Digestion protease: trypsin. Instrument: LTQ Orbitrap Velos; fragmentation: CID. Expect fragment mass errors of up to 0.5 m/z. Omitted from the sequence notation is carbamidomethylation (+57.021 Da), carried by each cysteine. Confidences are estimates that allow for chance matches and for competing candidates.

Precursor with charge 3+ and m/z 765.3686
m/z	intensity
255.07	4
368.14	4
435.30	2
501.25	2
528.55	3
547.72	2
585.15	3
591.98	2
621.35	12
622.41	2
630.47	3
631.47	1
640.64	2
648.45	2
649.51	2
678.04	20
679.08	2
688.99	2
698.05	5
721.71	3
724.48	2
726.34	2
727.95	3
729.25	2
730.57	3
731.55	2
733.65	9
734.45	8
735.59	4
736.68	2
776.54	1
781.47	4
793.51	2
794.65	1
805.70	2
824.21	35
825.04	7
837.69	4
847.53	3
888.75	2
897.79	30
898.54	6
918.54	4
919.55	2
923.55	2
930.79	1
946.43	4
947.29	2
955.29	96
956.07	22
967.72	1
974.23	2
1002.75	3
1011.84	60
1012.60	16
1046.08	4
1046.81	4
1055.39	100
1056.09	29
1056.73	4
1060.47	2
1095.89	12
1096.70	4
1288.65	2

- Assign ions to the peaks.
  255.07 b(3)-H2O, 528.55 y(11)++, 585.15 y(12)++, 621.35 y(7), 622.41 y(7) M+1, 630.47 b(6)-H2O, 631.47 b(6)-H2O M+1, 678.04 y(14)++, 688.99 b(12)++, 724.48 b(13)++, 733.65 y(15)-H2O++, 824.21 y(16)++, 837.69 b(15)++, 847.53 y(9), 897.79 y(17)++, 918.54 y(10), 919.55 y(10) M+1, 955.29 y(18)++, 1011.84 y(19)++, 1055.39 y(20)++

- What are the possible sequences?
  NASIDFYEGEIHALIGESGSGK
Chance of being right: 99%

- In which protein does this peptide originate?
  Oligopeptide transport system permease protein (oppD, Q601N5, Mesomycoplasma hyopneumoniae), residues 146 to 167.

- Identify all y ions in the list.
  y7, y9, y10, y11, y12, y14, y16, y17, y18, y19 and y20.

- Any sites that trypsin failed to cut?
  No.